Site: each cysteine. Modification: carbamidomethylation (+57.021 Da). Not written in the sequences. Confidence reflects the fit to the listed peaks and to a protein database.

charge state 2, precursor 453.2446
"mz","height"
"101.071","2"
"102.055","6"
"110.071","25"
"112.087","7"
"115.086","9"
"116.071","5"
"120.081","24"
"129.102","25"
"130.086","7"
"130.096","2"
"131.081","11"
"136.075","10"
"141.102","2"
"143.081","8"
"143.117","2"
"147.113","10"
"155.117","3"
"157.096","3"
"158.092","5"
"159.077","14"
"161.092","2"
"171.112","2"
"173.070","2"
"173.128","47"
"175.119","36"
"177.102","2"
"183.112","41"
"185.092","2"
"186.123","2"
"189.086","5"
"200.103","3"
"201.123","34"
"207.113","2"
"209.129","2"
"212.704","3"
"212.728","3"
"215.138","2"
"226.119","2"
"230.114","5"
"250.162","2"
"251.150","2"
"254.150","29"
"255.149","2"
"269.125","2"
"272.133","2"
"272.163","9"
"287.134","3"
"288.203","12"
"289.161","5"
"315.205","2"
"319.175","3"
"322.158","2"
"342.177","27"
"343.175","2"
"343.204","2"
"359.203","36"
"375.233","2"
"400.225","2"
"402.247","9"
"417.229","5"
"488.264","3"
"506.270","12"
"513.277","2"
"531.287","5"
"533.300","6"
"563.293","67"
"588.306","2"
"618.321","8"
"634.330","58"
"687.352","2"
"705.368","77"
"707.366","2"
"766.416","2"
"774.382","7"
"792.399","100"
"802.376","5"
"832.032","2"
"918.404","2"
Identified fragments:
175.119: y1 +R
359.203: y3 +PS
506.270: y4 +F
563.293: y5 +G
634.330: y6 +A
705.368: y7 +A
792.399: y8 +S
201.123: b2 +IS
272.163: b3 +A
158.092: y1-NH3
342.177: y3-NH3
488.264: y4-H2O
687.352: y7-H2O
774.382: y8-H2O
183.112: b2-H2O
254.150: b3-H2O
173.128: a2
115.086: internal-AA-CO
131.081: internal-SA-CO
143.081: internal-AA
157.096: internal-PS-CO
159.077: internal-SA
185.092: internal-PS
200.103: internal-AAG
230.114: internal-SAA
287.134: internal-SAAG
112.087: imm(R-NH3)
120.081: imm(F)
Call: ISAAGFPSR (very strong)
Matched intensity: 76%
Bond coverage: 7 of 8
Source protein: Unconventional myosin-Va (Myo5a, Q99104)
Measured neutral mass: 904.475 Da
Order not shown by the fragments: P7-S8

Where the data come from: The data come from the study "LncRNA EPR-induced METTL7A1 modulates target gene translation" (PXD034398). This one is from Mus musculus. Digestion of the proteins employed trypsin. The peptides were measured on Q Exactive.